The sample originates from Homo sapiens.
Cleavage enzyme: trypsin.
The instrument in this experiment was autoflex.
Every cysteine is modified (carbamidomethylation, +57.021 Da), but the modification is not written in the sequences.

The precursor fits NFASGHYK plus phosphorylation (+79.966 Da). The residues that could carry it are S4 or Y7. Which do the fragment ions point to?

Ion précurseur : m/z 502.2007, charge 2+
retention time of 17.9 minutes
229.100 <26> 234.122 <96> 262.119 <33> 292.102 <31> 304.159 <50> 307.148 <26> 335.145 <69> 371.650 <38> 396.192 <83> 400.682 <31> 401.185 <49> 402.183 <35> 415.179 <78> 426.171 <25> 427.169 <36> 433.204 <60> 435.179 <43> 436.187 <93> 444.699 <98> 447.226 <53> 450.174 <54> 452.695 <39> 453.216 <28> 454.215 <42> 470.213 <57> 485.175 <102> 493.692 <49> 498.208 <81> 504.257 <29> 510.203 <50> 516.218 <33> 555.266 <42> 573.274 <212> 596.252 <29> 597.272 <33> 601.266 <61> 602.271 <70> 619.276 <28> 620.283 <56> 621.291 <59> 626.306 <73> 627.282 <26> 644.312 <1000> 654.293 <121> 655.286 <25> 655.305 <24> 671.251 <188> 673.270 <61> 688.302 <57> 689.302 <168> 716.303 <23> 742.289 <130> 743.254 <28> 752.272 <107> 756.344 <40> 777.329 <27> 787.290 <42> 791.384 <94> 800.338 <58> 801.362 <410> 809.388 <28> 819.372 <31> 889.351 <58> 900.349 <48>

Placement on S4 fits y3 at 447.226 and y4 at 504.257; placement on Y7 does not. The site is S4, and the peptide is written NFAS(+79.97)GHYK.

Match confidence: 99%
Peaks accounted for: 447.226 y3, 504.257 y4, 671.251 y5, 742.289 y6, 371.650 y6^2, 889.351 y7, 262.119 b2, 573.274 y5-H3PO4, 644.312 y6-H3PO4, 791.384 y7-H3PO4, 396.192 y7-H3PO4^2, 402.183 b4-H3PO4, 596.252 b6-H3PO4, 234.122 a2, 453.216 prec-H3PO4^2, 493.692 prec-NH3^2